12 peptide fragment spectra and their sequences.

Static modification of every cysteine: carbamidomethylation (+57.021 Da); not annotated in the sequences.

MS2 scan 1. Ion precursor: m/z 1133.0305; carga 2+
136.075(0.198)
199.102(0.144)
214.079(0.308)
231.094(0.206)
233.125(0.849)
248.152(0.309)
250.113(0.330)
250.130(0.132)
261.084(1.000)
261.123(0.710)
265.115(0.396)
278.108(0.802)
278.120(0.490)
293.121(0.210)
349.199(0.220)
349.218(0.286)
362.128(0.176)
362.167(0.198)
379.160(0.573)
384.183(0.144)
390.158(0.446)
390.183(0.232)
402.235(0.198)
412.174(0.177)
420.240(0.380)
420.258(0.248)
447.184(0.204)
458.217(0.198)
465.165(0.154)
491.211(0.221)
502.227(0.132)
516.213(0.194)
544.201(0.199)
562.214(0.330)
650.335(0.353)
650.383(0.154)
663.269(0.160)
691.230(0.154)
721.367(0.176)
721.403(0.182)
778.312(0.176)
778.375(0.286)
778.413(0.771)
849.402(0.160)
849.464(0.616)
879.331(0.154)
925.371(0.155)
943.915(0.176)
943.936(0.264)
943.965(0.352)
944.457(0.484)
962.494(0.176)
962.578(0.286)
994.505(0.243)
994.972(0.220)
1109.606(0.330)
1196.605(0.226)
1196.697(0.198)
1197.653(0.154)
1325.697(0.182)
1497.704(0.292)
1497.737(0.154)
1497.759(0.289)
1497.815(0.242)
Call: NYTPYEGDESFLAGATEATTK
Confidence: fairly confident
Modified residues: none; Precursor error: +15.2 ppm; Intensity explained: 27%; Bonds covered: 7 of 20; Observed mass: 2264.046 Da
Fragment assignments: immonium Y at 136.075, b2-NH3 at 261.084, b3-NH3 at 362.128, int. YTP at 362.167, b3 at 379.160, y4-H2O at 402.235, y4 at 420.240, int. PYEG at 447.184, int. TPYE at 491.211, int. PYEGD at 562.214, y6 at 650.335, y7 at 721.367, y18++ at 943.936, y11 at 1109.606, y12 at 1196.605, y15 at 1497.704

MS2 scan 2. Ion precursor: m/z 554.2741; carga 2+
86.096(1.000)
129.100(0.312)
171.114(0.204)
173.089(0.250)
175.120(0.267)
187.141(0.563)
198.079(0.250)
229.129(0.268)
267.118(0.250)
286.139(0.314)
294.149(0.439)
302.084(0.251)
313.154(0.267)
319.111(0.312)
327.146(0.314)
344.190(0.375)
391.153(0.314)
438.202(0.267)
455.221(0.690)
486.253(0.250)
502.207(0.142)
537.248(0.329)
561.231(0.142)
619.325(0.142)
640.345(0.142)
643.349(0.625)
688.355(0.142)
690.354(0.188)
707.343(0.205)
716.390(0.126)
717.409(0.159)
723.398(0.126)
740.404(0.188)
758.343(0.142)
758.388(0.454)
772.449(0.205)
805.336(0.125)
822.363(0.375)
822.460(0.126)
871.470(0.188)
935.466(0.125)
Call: ATIDGLENM(ox)K
Confidence: fairly confident
Modified residues: oxidation on M9; Precursor error: +5.3 ppm; Intensity explained: 25%; Bonds covered: 4 of 9; Observed mass: 1106.534 Da
Fragment assignments: immonium L/I at 86.096, b2 at 173.089, int. IDG at 286.139, y2 at 294.149, y6 at 707.343, y7-NH3 at 805.336, y7 at 822.363, y8 at 935.466

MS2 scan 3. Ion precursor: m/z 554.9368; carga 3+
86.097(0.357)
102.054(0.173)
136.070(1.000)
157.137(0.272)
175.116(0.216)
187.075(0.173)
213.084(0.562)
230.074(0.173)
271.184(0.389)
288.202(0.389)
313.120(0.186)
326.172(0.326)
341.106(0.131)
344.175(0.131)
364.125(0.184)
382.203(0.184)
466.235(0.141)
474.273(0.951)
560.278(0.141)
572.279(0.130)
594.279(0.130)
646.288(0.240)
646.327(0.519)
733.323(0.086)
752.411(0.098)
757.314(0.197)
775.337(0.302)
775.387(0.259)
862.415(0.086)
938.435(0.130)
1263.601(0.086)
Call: ALSQPDLYEGDGELR
Confidence: fairly confident
Modified residues: none; Precursor error: -0.7 ppm; Intensity explained: 47%; Bonds covered: 6 of 14; Observed mass: 1661.789 Da
Fragment assignments: immonium L/I at 86.097, a2 at 157.137, y1 at 175.116, y2-NH3 at 271.184, y2 at 288.202, int. PDL at 326.172, b4-H2O at 382.203, y4 at 474.273, y5-NH3 at 572.279, y6 at 646.327, y8 at 938.435, y11 at 1263.601

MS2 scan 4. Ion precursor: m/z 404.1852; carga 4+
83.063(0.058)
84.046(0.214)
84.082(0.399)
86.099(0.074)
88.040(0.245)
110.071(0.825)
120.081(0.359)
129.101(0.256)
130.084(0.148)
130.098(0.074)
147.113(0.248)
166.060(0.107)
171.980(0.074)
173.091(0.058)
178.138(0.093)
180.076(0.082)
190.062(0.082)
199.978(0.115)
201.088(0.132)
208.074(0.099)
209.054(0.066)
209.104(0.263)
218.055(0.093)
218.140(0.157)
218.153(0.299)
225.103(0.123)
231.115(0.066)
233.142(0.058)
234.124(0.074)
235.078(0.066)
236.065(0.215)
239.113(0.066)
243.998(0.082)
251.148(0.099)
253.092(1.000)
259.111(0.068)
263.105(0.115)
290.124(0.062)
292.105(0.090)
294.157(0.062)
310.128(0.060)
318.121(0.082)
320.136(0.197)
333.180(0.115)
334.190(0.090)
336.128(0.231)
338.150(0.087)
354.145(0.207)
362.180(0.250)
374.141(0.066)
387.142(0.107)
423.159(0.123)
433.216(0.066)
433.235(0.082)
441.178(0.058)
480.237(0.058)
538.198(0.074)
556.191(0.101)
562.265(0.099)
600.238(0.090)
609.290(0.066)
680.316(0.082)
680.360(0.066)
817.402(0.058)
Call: DHTSDQLHAEFDAK
Confidence: confident
Modified residues: none; Precursor error: -0.0 ppm; Intensity explained: 66%; Bonds covered: 10 of 13; Observed mass: 1612.712 Da
Fragment assignments: immonium E-H2O at 84.046, immonium K-NH3 at 84.082, immonium L/I at 86.099, a1 at 88.040, immonium H at 110.071, immonium F at 120.081, y1-H2O at 129.101, y1-NH3 at 130.084, y1 at 147.113, int. AE-CO at 173.091, int. AE at 201.088, int. HA at 209.104, y2 at 218.153, b2-H2O at 235.078, int. HT at 239.113, b2 at 253.092, int. FD at 263.105, int. HAE-H2O at 320.136, y3 at 333.180, b3-H2O at 336.128, int. HAE at 338.150, b3 at 354.145, b4-H2O at 423.159, b4 at 441.178, y4 at 480.237, b5-H2O at 538.198, b5 at 556.191, y5 at 609.290, y6 at 680.316

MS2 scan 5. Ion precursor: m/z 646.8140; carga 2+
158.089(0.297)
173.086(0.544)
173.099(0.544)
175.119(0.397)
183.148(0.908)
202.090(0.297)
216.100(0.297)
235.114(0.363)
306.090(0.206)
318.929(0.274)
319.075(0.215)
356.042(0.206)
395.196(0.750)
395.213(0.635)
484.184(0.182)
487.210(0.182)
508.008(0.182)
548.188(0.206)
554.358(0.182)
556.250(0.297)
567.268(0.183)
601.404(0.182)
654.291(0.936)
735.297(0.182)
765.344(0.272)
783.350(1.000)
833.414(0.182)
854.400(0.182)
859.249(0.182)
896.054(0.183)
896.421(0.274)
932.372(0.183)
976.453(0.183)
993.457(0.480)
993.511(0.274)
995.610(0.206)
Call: EAVPLESGDYGR
Confidence: fairly confident
Modified residues: none; Precursor error: +7.0 ppm; Intensity explained: 25%; Bonds covered: 5 of 11; Observed mass: 1291.613 Da
Fragment assignments: y1 at 175.119, y3 at 395.196, y6 at 654.291, y8 at 896.421, y9-NH3 at 976.453, y9 at 993.457

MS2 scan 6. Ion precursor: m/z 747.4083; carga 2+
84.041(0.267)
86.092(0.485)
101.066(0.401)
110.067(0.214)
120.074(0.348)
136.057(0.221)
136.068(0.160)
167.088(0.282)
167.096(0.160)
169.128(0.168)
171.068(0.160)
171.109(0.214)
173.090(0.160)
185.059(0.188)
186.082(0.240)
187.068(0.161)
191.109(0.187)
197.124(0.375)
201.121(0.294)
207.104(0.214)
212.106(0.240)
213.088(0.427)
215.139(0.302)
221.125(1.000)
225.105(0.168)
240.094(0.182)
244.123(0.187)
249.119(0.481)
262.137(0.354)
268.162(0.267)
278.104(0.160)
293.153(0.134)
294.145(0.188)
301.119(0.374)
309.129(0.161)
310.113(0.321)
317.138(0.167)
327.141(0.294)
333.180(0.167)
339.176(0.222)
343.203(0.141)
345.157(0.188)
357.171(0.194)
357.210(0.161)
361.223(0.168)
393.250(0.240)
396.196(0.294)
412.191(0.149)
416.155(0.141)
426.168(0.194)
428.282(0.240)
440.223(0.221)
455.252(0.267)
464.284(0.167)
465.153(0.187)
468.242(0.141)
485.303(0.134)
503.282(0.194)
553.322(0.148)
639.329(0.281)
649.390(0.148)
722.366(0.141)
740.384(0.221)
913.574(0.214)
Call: TFFANPVLTAAVDK
Confidence: fairly confident
Modified residues: none; Precursor error: +6.3 ppm; Intensity explained: 16%; Bonds covered: 4 of 13; Observed mass: 1492.802 Da
Fragment assignments: a2 at 221.125, b2 at 249.119, y2 at 262.137, y3-H2O at 343.203, b3 at 396.196, y5 at 503.282

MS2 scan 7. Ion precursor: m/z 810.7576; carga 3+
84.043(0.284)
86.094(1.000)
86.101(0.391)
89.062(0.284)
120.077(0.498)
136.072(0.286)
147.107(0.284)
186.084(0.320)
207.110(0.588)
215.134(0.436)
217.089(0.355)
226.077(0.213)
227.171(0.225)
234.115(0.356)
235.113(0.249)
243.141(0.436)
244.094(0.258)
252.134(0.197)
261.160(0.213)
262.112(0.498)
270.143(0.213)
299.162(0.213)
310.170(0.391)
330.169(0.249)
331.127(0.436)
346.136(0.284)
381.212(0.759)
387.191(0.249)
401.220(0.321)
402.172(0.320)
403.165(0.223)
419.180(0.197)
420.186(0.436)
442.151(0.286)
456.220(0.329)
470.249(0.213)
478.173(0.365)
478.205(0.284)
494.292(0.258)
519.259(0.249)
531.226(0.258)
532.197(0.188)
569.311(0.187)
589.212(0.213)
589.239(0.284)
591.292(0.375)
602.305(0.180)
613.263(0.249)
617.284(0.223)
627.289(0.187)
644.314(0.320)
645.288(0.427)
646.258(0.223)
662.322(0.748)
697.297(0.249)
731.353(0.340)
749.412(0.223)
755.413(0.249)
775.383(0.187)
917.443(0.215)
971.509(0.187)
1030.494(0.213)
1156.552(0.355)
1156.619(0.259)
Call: LESFNAVSSLILGQSENFIAYK
Confidence: fairly confident
Modified residues: none; Precursor error: +1.3 ppm; Intensity explained: 30%; Bonds covered: 7 of 21; Observed mass: 2429.251 Da
Fragment assignments: immonium E-H2O at 84.043, immonium L/I at 86.094, y2 at 310.170, b3 at 330.169, int. SEN at 331.127, y3 at 381.212, int. SFNA at 420.186, y4 at 494.292, b6-H2O at 644.314, b6-NH3 at 645.288, b6 at 662.322, y6 at 755.413, b9-H2O at 917.443, y10 at 1156.552

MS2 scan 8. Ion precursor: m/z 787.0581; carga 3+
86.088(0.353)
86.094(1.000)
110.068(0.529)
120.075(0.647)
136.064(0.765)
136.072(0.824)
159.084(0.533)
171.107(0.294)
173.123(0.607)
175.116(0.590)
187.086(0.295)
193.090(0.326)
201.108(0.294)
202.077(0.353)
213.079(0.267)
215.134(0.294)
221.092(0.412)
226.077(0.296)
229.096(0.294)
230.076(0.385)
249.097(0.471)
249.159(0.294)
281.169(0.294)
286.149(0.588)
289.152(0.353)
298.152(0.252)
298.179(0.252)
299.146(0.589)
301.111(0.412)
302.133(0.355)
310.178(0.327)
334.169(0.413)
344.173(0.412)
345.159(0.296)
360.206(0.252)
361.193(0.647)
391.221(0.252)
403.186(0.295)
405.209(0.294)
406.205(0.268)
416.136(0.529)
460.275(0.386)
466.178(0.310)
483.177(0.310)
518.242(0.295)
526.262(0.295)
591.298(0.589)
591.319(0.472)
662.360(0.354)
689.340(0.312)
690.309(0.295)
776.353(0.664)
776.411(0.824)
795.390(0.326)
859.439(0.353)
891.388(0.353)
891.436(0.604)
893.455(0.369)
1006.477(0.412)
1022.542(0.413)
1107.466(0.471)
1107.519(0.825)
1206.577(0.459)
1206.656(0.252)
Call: YGLATNSIGYLVTDDNAMVWR
Confidence: fairly confident
Modified residues: none; Precursor error: +8.9 ppm; Intensity explained: 31%; Bonds covered: 10 of 20; Observed mass: 2358.152 Da
Fragment assignments: immonium L/I at 86.094, immonium Y at 136.072, y1 at 175.116, b2 at 221.092, int. DNA at 301.111, b3 at 334.169, y2-NH3 at 344.173, y2 at 361.193, b4 at 405.209, int. DDNA at 416.136, y3 at 460.275, y4 at 591.298, b7-NH3 at 690.309, b9-H2O at 859.439, y7 at 891.388, y9 at 1107.466, y10 at 1206.577

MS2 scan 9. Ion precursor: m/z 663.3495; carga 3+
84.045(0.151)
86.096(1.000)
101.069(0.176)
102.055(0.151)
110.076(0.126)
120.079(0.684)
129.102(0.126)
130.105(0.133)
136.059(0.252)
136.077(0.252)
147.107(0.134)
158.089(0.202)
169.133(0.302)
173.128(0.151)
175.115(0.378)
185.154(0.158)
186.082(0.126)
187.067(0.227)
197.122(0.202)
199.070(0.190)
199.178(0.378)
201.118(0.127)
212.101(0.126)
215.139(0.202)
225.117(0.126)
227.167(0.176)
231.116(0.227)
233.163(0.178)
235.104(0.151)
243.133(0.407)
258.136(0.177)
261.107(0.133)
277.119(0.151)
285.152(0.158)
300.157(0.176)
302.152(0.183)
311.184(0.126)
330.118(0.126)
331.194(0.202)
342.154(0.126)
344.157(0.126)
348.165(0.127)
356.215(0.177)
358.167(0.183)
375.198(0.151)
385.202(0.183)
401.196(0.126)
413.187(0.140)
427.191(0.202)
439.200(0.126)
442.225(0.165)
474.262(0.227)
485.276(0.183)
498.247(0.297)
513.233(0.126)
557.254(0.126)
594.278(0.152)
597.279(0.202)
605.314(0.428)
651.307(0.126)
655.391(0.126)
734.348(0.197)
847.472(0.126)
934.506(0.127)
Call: ILEIEGIANTSLEMVAER
Confidence: fairly confident
Modified residues: none; Precursor error: -1.5 ppm; Intensity explained: 29%; Bonds covered: 6 of 17; Observed mass: 1987.027 Da
Fragment assignments: immonium E-H2O at 84.045, immonium L/I at 86.096, immonium E at 102.055, y1-NH3 at 158.089, y1 at 175.115, a2 at 199.178, int. MVA at 302.152, b3 at 356.215, y3-NH3 at 358.167, y3 at 375.198, y4 at 474.262, y5 at 605.314, y6 at 734.348

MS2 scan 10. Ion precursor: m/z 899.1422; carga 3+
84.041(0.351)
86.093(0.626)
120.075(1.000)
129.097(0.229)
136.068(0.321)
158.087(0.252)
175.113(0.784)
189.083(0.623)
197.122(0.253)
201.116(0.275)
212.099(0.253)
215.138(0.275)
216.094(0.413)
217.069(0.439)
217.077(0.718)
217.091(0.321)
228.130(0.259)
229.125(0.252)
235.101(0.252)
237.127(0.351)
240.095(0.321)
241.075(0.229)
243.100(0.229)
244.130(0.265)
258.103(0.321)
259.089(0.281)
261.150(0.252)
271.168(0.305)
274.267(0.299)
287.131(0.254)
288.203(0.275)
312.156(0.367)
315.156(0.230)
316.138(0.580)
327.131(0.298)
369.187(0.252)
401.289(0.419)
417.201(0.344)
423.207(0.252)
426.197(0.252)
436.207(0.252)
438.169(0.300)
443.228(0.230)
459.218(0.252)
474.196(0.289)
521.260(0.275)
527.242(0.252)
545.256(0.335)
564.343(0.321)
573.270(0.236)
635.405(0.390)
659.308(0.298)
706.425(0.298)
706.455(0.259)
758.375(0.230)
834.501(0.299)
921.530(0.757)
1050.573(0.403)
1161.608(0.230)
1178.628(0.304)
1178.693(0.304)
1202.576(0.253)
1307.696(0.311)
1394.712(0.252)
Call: SEVTGANVLVAIFSEQESQAAYLLR
Confidence: confident
Modified residues: none; Precursor error: +6.8 ppm; Intensity explained: 25%; Bonds covered: 14 of 24; Observed mass: 2694.405 Da
Fragment assignments: y2 at 288.203, y3 at 401.289, b4 at 417.201, b6-H2O at 527.242, b6 at 545.256, y4 at 564.343, y5 at 635.405, b7 at 659.308, y6 at 706.425, b8 at 758.375, y7 at 834.501, y8 at 921.530, y9 at 1050.573, y10-NH3 at 1161.608, y10 at 1178.628, y12 at 1394.712

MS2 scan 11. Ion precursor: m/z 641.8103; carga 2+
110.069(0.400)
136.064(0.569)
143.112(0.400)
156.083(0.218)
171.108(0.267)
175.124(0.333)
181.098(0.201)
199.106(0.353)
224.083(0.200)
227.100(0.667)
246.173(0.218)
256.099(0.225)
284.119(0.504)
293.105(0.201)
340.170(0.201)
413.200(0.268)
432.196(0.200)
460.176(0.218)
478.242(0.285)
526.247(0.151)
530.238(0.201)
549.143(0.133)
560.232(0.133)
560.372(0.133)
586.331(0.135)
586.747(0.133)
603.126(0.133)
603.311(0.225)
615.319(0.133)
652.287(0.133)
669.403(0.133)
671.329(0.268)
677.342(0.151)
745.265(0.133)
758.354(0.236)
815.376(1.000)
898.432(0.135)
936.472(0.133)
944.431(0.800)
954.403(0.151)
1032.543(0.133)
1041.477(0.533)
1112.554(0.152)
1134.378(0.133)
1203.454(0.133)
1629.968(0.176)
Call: AVAPEGSGFYER
Confidence: fairly confident
Modified residues: none; Precursor error: +5.5 ppm; Intensity explained: 15%; Bonds covered: 3 of 11; Observed mass: 1281.606 Da
Fragment assignments: y6 at 758.354, y7 at 815.376, y9 at 1041.477

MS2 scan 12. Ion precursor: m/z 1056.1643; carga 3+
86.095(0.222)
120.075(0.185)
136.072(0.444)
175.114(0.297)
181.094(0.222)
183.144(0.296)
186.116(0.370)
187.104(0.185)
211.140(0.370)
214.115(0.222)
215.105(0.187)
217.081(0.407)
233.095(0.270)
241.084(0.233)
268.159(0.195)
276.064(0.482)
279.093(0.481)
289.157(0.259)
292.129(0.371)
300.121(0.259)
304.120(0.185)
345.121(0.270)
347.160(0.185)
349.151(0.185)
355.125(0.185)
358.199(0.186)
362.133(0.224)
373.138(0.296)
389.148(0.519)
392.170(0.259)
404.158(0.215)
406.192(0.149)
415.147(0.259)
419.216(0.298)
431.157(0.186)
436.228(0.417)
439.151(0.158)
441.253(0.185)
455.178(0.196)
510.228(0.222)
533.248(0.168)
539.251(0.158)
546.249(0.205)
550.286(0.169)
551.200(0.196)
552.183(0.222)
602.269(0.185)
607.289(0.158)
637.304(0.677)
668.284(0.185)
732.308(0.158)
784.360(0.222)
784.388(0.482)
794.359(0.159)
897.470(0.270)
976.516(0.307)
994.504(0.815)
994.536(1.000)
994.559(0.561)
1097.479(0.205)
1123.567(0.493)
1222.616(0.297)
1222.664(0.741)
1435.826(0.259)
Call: YDTSELCDIYQEDVNVVEPLFSNFGGR
Confidence: fairly confident
Modified residues: only the fixed ones; Precursor error: +14.9 ppm; Intensity explained: 29%; Bonds covered: 9 of 26; Observed mass: 3165.471 Da
Fragment assignments: immonium L/I at 86.095, b2 at 279.093, y3 at 289.157, int. FSN at 349.151, b3-H2O at 362.133, int. LCD at 389.148, y4 at 436.228, y5-NH3 at 533.248, y6 at 637.304, y7 at 784.360, y8 at 897.470, y9-H2O at 976.516, y9 at 994.504, y10 at 1123.567, y11 at 1222.616

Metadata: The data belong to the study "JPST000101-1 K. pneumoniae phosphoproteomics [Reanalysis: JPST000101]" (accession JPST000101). Organism: Klebsiella pneumoniae. Proteins were digested with trypsin. Instrument | TripleTOF 5600.